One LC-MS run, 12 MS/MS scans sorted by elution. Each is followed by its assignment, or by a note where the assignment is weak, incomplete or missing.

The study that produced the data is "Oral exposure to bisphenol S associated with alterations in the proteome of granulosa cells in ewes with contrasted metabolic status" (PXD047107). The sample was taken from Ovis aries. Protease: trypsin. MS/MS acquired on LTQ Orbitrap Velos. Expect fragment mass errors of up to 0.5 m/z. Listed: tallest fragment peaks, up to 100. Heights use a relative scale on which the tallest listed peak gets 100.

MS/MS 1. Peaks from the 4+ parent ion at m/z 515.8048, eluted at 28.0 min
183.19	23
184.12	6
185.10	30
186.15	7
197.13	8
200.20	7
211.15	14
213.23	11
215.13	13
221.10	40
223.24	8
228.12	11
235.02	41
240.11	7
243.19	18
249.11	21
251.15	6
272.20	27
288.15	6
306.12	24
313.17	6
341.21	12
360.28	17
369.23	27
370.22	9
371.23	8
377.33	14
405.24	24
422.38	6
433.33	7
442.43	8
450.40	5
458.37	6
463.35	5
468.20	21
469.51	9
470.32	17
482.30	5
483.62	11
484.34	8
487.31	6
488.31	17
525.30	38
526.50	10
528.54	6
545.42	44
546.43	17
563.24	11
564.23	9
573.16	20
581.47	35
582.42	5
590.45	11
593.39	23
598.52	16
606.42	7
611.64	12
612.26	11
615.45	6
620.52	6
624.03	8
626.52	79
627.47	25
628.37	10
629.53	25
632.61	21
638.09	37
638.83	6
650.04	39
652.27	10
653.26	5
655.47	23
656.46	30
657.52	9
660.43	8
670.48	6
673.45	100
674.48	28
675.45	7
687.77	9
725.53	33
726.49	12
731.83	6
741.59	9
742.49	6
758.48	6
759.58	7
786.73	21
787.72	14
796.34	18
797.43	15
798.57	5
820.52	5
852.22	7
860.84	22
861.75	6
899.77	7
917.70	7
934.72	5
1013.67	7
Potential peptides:
#1 KVIEQAQHINLLQK[Carbamidomethyl]NVK, 85%
PTMs: carbamidomethylation on K14
Bond coverage: 11 of 16
Interpreted peaks:
- 360.28: y3
- 545.42: y4
- 673.45: y5
- 1013.67: y8
- 632.61: y10^2
- 796.34: y13^2
- 860.84: y14^2
- 228.12: b2
- 341.21: b3
- 470.32: b4
- 598.52: b5
- 581.47: b10^2
- 638.09: b11^2
- 758.48: b13^2
- 655.47: y5-H2O
- 211.15: b2-NH3
- 652.27: b6-NH3
- 200.20: a2
- 313.17: a3
- 546.43: y4 13C
- 653.26: b6-NH3 13C
- 674.48: y5 13C

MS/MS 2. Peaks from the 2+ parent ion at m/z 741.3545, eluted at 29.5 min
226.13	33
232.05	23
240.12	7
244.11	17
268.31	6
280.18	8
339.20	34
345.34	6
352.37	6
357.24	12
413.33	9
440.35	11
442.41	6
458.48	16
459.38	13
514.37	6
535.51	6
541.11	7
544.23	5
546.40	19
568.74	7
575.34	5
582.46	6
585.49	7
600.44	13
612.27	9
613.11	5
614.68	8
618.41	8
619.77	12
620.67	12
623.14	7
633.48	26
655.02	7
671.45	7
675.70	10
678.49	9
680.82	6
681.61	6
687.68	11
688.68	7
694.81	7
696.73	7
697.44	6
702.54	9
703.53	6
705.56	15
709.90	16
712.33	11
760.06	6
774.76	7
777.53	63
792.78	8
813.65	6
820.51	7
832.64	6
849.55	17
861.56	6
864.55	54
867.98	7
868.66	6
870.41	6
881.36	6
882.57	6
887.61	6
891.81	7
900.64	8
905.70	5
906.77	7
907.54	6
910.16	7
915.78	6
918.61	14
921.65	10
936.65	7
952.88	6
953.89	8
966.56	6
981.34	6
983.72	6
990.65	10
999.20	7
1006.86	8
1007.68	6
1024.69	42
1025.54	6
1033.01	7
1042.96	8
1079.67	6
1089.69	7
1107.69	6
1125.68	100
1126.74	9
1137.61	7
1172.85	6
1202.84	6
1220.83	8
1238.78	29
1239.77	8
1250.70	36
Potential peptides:
#1 [Carbamidomethyl]-VSITC[Carbamidomethyl]SGSSSNIGR, 70%
Interpreted peaks:
- 345.34: y3
- 459.38: y4
- 546.40: y5
- 633.48: y6
- 777.53: y8
- 864.55: y9
- 1024.69: y10
- 1125.68: y11
- 1238.78: y12
- 357.24: b3
- 458.48: b4
- 618.41: b5
- 705.56: b6
- 849.55: b8
- 936.65: b9
- 1137.61: b11
- 1250.70: b12
- 442.41: y4-NH3
- 702.54: y7-H2O
- 1107.69: y11-H2O
- 226.13: b2-H2O
- 339.20: b3-H2O
- 440.35: b4-H2O
- 600.44: b5-H2O
- 918.61: b9-H2O
- 1025.54: y10 13C
- 1126.74: y11 13C
- 1239.77: y12 13C

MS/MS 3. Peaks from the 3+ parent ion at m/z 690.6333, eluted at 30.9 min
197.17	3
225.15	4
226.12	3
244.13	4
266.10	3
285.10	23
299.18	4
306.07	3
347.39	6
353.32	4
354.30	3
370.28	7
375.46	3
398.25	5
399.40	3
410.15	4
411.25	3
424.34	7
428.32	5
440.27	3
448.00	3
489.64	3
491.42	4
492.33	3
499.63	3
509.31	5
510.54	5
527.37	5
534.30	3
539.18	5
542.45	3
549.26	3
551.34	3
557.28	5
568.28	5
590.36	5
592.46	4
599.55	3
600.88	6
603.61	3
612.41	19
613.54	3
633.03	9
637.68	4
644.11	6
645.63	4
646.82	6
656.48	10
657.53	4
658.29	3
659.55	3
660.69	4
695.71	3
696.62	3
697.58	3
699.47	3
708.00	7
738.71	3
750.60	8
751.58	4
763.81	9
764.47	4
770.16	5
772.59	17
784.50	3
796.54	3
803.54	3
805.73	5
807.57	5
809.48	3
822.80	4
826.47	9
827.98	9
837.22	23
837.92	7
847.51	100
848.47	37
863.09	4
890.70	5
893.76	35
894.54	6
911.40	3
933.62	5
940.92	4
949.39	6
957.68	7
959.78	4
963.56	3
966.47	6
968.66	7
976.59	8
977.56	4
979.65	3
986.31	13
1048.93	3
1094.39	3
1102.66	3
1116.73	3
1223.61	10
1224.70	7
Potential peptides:
#1 VGQLEEQC[Carbamidomethyl]QEPC[Carbamidomethyl]QDTVK with a sodium ion in place of a proton (+21.982 Da); the site is not settled, 90%
Interpreted peaks:
- 347.39: y3
- 590.36: y5
- 847.51: y7
- 772.59: y12^2
- 837.22: y13^2
- 893.76: y14^2
- 986.31: y16^2
- 285.10: b3
- 398.25: b4
- 527.37: b5
- 656.48: b6
- 784.50: b7
- 1223.61: b10
- 612.41: b10^2
- 827.98: y13-H2O^2
- 657.53: b6 13C
- 848.47: y7 13C
- 1224.70: b10 13C

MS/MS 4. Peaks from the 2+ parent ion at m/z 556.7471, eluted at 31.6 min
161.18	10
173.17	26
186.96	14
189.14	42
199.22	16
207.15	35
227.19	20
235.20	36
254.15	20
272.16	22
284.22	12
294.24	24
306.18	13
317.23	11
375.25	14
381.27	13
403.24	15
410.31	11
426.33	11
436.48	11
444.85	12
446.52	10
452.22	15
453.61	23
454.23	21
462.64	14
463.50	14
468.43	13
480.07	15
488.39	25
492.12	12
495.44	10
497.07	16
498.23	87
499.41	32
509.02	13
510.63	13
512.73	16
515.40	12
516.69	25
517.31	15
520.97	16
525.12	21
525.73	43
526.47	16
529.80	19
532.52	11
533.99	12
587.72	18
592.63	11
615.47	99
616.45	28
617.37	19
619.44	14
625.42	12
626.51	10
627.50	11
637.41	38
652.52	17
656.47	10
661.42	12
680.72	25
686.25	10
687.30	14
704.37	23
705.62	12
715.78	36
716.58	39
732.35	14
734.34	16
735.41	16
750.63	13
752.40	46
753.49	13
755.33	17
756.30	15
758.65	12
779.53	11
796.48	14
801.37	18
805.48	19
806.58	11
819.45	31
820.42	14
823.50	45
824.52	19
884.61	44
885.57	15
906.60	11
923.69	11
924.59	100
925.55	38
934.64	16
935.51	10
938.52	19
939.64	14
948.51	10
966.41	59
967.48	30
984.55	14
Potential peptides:
#1 TSTADYASFK and a sodium ion in place of a proton (+21.982 Da), position not fixed by the fragments, 90%
Interpreted peaks:
- 294.24: y2
- 381.27: y3
- 452.22: y4
- 615.47: y5
- 752.40: y6
- 823.50: y7
- 924.59: y8
- 189.14: b2
- 498.23: b5
- 732.35: b7
- 819.45: b8
- 966.41: b9
- 734.34: y6-H2O
- 735.41: y6-NH3
- 272.16: b3-H2O
- 801.37: b8-H2O
- 161.18: a2
- 499.41: b5 13C
- 616.45: y5 13C
- 753.49: y6 13C
- 820.42: b8 13C
- 824.52: y7 13C
- 925.55: y8 13C
- 967.48: b9 13C

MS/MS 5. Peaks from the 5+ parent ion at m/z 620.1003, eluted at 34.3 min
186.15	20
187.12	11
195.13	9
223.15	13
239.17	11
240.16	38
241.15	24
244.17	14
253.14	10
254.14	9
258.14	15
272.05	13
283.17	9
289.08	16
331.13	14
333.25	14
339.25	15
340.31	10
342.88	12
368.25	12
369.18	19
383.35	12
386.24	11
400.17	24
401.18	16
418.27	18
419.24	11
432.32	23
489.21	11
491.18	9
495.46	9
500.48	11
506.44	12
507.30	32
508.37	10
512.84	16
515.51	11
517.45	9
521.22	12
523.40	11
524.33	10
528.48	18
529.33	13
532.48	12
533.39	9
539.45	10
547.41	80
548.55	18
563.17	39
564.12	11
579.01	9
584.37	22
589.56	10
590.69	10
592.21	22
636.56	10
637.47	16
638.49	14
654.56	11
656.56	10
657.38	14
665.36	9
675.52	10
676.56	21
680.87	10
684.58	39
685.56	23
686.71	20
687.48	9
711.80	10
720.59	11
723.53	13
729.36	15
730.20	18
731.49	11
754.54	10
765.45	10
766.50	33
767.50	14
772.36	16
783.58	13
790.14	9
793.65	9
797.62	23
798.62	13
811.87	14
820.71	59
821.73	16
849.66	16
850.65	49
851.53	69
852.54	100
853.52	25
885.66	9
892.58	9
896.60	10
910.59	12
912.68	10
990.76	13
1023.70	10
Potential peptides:
#1 QKVGQLEEQC[Carbamidomethyl]QEPC[Propionamide]QDTVKIHDVTGR, 60%
Interpreted peaks:
- 333.25: y3
- 432.32: y4
- 547.41: y5
- 684.58: y6
- 797.62: y7
- 820.71: y14^2
- 654.56: b6
- 783.58: b7
- 912.68: b8
- 766.50: b7-NH3 or y19-H2O^3
- 772.36: y13^2 or y19^3
- 548.55: y5 13C
- 685.56: y6 13C
- 798.62: y7 13C

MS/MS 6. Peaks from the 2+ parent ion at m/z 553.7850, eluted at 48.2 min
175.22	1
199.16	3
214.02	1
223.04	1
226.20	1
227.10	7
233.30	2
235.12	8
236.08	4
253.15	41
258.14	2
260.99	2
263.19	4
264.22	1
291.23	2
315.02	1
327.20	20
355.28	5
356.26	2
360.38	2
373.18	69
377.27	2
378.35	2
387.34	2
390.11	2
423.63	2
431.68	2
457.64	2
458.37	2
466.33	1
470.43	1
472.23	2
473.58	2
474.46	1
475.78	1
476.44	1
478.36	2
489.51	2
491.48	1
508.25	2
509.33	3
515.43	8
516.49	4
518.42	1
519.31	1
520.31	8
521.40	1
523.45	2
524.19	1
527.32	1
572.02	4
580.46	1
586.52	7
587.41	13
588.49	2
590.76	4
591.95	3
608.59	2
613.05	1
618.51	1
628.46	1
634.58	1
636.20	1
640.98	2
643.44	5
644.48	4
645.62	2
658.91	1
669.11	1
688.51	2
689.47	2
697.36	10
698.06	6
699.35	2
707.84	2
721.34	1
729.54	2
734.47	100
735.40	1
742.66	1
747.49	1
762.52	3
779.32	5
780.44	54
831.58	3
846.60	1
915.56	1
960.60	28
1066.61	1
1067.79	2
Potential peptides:
#1 [Carbamidomethyl]-IRPYFPEQ, 60%
Interpreted peaks:
- 373.18: y3
- 520.31: y4
- 780.44: y6
- 327.20: b2
- 587.41: b4
- 734.47: b5
- 831.58: b6
- 960.60: b7
- 258.14: y2-H2O
- 355.28: y3-H2O
- 762.52: y6-H2O
- 521.40: y4 13C
- 588.49: b4 13C
- 735.40: b5 13C

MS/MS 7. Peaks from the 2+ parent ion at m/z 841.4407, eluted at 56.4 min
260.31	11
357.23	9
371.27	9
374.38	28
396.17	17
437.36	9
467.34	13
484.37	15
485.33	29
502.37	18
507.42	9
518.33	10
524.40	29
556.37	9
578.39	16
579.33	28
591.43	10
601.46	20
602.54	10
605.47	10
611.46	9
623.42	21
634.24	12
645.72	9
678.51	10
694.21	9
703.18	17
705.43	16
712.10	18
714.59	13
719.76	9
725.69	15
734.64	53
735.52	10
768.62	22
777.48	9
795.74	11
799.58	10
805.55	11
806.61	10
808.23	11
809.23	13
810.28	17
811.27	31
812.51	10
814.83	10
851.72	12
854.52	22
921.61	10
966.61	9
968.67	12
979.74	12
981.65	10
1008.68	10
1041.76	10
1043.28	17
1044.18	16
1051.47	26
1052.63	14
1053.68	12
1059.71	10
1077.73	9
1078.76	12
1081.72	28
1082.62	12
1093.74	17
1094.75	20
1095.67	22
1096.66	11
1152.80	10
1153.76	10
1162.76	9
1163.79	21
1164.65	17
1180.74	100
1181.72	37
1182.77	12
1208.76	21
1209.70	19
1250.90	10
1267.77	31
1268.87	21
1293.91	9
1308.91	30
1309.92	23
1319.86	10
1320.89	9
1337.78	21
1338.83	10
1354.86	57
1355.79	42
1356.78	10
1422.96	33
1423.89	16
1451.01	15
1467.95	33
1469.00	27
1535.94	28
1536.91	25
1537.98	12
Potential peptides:
#1 TIISSSNENLVQNLK with a sodium ion in place of a proton (+21.982 Da) (unlocalised), 90%
Interpreted peaks:
- 260.31: y2
- 374.38: y3
- 601.46: y5
- 714.59: y6
- 979.74: y8
- 1093.74: y9
- 1180.74: y10
- 1267.77: y11
- 1354.86: y12
- 1467.95: y13
- 734.64: y13^2
- 854.52: b8
- 968.67: b9
- 1081.72: b10
- 1422.96: b13
- 1535.94: b14
- 1337.78: y12-NH3
- 484.37: b5-H2O or y4-H2O
- 502.37: y4 or b5
- 1162.76: b11-H2O or y10-H2O
- 602.54: y5 13C
- 1082.62: b10 13C
- 1181.72: y10 13C
- 1268.87: y11 13C
- 1338.83: y12-NH3 13C
- 1355.79: y12 13C
- 1423.89: b13 13C
- 1469.00: y13 13C
- 1536.91: b14 13C

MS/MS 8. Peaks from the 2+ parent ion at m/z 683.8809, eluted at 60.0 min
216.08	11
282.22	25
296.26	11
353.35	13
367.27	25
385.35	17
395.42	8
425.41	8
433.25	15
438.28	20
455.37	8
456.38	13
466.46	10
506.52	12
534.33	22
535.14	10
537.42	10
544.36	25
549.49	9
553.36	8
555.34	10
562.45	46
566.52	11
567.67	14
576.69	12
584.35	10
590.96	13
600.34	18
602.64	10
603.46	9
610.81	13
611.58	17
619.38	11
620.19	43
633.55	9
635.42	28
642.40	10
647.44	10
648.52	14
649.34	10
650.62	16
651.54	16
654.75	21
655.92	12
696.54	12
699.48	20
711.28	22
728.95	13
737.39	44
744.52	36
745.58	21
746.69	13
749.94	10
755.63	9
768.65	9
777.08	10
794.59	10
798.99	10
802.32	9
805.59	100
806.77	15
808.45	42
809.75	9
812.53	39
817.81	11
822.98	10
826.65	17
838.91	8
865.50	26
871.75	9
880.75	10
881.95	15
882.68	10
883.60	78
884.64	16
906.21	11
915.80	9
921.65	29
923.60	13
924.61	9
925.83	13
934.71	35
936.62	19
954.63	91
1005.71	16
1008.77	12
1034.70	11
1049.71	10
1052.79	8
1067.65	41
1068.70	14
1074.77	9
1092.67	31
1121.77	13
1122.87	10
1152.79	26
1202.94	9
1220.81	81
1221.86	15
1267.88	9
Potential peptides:
#1 VSILAAIDEASKK with a sodium ion in place of a proton (+21.982 Da) (unlocalised), 90%
Interpreted peaks:
- 562.45: y5
- 699.48: y6
- 812.53: y7
- 883.60: y8
- 954.63: y9
- 1067.65: y10
- 590.96: y11^2
- 1267.88: y12
- 805.59: b8
- 934.71: b9
- 1005.71: b10
- 1092.67: b11
- 1220.81: b12
- 936.62: y9-H2O
- 1049.71: y10-H2O
- 282.22: b3-H2O
- 395.42: b4-H2O
- 466.46: b5-H2O
- 806.77: b8 13C
- 884.64: y8 13C
- 1068.70: y10 13C
- 1221.86: b12 13C

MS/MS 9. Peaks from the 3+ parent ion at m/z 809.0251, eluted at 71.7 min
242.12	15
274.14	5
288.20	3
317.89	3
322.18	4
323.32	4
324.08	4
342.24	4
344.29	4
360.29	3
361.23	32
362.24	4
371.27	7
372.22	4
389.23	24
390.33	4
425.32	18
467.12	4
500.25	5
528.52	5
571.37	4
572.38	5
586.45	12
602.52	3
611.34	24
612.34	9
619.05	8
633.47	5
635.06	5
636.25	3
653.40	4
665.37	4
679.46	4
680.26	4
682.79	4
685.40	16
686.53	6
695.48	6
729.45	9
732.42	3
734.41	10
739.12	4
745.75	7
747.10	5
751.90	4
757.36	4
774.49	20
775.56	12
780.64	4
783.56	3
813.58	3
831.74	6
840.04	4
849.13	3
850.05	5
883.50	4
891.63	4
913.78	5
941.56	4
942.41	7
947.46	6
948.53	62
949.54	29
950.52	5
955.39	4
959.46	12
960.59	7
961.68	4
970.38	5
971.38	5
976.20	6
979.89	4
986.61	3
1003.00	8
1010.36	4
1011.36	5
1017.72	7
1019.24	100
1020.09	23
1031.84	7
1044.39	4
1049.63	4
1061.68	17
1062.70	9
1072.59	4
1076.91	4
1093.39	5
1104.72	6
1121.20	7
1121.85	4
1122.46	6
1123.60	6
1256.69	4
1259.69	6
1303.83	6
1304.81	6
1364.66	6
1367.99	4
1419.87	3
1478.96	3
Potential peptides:
#1 SPGFPNEYDDNQIC[Propionamide]YWHIR, 90%
PTMs: propionamide on C14
Bond coverage: 11 of 18
Interpreted peaks:
- 288.20: y2
- 425.32: y3
- 611.34: y4
- 774.49: y5
- 948.53: y6
- 1061.68: y7
- 1303.83: y9
- 849.13: y12^2
- 1019.24: y15^2
- 1121.20: y17^2
- 242.12: b3
- 389.23: b4
- 729.45: b7
- 1122.46: b10
- 1364.66: b12
- 682.79: b12^2
- 371.27: b4-H2O
- 361.23: a4
- 390.33: b4 13C
- 612.34: y4 13C
- 775.56: y5 13C
- 949.54: y6 13C
- 1062.70: y7 13C
- 1304.81: y9 13C

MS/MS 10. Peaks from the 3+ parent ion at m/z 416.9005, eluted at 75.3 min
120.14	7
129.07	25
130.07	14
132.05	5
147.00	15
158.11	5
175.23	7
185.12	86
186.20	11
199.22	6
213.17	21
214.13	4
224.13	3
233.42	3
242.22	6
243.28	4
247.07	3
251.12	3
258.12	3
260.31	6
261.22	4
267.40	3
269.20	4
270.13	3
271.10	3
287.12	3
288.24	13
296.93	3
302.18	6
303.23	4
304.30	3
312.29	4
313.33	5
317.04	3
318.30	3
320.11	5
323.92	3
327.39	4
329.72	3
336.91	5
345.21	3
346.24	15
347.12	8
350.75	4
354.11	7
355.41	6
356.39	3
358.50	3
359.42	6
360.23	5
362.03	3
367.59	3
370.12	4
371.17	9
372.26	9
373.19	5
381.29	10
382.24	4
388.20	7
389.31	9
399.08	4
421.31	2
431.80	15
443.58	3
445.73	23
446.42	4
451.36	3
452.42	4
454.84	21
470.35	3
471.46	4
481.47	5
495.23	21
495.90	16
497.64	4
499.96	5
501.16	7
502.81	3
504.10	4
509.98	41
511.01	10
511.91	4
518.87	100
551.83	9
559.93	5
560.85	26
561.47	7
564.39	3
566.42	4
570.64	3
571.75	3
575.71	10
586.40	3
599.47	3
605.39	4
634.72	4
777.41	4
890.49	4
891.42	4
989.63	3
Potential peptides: unassigned

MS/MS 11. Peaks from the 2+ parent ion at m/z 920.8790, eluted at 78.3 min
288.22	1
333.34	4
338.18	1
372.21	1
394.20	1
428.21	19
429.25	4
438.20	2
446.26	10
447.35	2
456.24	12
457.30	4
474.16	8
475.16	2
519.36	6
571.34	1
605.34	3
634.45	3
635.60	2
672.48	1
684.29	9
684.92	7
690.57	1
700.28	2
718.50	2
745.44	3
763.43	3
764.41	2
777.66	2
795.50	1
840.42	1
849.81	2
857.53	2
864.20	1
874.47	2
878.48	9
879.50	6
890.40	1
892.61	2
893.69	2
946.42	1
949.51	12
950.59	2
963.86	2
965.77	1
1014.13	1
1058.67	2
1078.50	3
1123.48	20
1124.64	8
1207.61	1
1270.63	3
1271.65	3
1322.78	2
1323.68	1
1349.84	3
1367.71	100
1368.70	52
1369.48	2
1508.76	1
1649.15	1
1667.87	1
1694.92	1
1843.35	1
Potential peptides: unassigned

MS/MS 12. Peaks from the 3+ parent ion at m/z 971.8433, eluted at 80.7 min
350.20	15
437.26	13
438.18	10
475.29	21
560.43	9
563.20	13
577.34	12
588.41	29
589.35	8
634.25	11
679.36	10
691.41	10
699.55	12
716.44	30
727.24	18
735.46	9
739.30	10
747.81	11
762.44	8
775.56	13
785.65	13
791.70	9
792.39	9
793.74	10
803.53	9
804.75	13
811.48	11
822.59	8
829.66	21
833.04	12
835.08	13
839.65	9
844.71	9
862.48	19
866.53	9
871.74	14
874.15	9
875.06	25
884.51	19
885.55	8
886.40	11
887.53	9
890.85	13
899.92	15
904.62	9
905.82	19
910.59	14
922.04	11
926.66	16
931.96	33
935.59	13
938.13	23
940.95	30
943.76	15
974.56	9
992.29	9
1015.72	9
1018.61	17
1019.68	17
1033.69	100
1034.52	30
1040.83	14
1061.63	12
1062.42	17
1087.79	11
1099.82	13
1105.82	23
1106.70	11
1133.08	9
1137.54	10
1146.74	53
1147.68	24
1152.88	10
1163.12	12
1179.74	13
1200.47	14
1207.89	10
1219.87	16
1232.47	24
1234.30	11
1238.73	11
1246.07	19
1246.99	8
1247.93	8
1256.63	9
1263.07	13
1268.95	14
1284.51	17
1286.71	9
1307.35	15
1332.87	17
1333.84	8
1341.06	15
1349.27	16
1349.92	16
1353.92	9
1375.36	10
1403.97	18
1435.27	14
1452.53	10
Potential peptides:
#1 SQPHDNIIISPHGIASVLGM[Oxidation]LQLGADGR selected as M+1, 99%
PTMs: oxidation on M20
Bond coverage: 13 of 27
Interpreted peaks:
- 475.29: y5
- 588.41: y6
- 716.44: y7
- 829.66: y8
- 1033.69: y10
- 1146.74: y11
- 1332.87: y13
- 1403.97: y14
- 904.62: y18^2
- 1232.47: y24^2
- 679.36: b6
- 792.39: b7
- 1018.61: b9
- 1105.82: b10
- 940.95: b18^2
- 1219.87: b23^2
- 931.96: b18-H2O^2
- 589.35: y6 13C
- 1034.52: y10 13C
- 1106.70: b10 13C
- 1147.68: y11 13C
- 1333.84: y13 13C